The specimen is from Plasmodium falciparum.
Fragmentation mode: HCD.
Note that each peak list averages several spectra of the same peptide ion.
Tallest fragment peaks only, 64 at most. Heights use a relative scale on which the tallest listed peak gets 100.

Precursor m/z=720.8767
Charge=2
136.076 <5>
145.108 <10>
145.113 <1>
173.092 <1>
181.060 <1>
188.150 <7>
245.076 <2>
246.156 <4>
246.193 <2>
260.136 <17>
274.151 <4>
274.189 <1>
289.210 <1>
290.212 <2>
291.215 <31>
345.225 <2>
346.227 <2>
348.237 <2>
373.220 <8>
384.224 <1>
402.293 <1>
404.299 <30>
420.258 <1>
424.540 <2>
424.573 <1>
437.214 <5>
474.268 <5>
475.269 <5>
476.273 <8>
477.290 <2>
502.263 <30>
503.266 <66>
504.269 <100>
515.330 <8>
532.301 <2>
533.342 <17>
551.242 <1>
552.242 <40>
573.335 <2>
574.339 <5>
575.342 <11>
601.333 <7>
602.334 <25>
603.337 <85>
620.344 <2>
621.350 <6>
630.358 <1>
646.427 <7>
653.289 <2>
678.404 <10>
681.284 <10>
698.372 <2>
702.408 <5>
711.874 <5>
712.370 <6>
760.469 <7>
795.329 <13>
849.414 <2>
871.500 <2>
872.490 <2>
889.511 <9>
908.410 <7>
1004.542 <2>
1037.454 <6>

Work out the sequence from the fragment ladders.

The precursor m/z of 720.8767 at charge 2+ translates to a neutral mass of 1439.739 Da.

y ions, from the C-terminus, starting at water plus a proton (19.018):
y1 291.215: +272.197 = K(+144.10)
y2 404.299: +113.084 = L/I
y3 533.342: +129.043 = E
y4 646.427: +113.085 = L/I
y5 760.469: +114.042 = N
y6 889.511: +129.042 = E
y7 1004.542: +115.031 = D
Whole peptide (MH+) minus the last y ion: 436.20 = tentatively E + Y, after taking off the terminal +144.10, order unknown

b series, N-terminal residue first, counted from a proton (1.007):
b1 274.151: +273.144 = E with the terminal +144.10
b2 437.214: +163.063 = Y
b3 552.242: +115.028 = D
b4 681.284: +129.042 = E
b5 795.329: +114.045 = N
b6 908.410: +113.081 = L/I
b7 1037.454: +129.044 = E
Remaining mass between the last b ion and MH+ - H2O: 385.28 = tentatively K(+144.10) + L/I, order unknown

It matches [+144.1021]-EYDENIELK[+144.1021], which is 1439.739 Da by calculation. Caveat: nothing in these steps tells L from I.

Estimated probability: 99%
What each peak is: {"552.242": "b(3)", "291.215": "y(1)", "404.299": "y(2)", "533.342": "y(3)", "795.329": "b(5)", "681.284": "b(4)", "145.108": "cleaved tag", "889.511": "y(6)", "515.330": "y(3)-H2O", "760.469": "y(5)", "646.427": "y(4)", "908.410": "b(6)", "712.370": "p-NH3++", "1037.454": "b(7)", "711.874": "p-H2O++", "437.214": "b(2)", "136.076": "Imm-Y", "246.156": "a(1)", "274.151": "b(1)", "1004.542": "y(7)", "872.490": "y(6)-NH3", "653.289": "a(4)", "871.500": "y(6)-H2O", "274.189": "y(1)-NH3"}